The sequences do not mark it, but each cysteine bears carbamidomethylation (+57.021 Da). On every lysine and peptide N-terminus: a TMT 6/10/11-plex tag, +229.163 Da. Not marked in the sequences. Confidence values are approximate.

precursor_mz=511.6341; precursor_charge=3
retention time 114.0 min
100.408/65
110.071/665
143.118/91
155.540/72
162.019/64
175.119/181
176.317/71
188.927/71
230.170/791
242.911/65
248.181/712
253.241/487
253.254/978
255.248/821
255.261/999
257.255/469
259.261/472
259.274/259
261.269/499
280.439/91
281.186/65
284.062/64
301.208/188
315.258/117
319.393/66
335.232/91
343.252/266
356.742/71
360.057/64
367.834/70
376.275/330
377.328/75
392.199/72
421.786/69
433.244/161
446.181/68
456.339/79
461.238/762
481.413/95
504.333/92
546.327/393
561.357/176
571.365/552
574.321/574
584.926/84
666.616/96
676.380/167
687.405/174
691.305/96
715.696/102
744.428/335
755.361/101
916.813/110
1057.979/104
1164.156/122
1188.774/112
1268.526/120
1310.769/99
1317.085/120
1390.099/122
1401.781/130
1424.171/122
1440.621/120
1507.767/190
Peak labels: y1 +K 376.275, y3 +GA 504.333, y4 +G 561.357, y4 2+ 281.186, y5 +D 676.380, b1 +A 301.208, b2 +C 461.238, b3 +I 574.321, b4 +I 687.405, b5 +G 744.428, a2 433.244, a3 546.327, tag ion 230.170
Best candidate: ACIIGLDGGAK
ID confidence: 99%
Not ruled out: none close
Formula: C61[13C]8H119N15[15N]2O19S; Monoisotopic mass: 1531.8798 Da; Precursor mass error: +0.4 ppm; Share of listed intensity explained: 28%; Observed mass: 1531.880 Da; Residues whose order the peaks leave open: G9-A10

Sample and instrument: The sample comes from Mytilus galloprovincialis. The study tests how two cryoprotectants, dimethyl sulfoxide and ethylene glycol, affect Mediterranean mussel oocytes, either alone with flash freezing or followed by monitored slow freezing, against seawater controls. Oocytes from four females were split into five treatments. The 20 samples were TMT-labelled and pooled, so each run holds a mix of conditions. Experimental condition: material: oocytes; multiplexed conditions: seawater control, DMSO 1.5 M, ethylene glycol 1.5 M, each cryoprotectant with flash freezing or monitored slow freezing; fraction: 6. Digestion of the proteins employed trypsin. Spectra from LTQ Orbitrap Elite.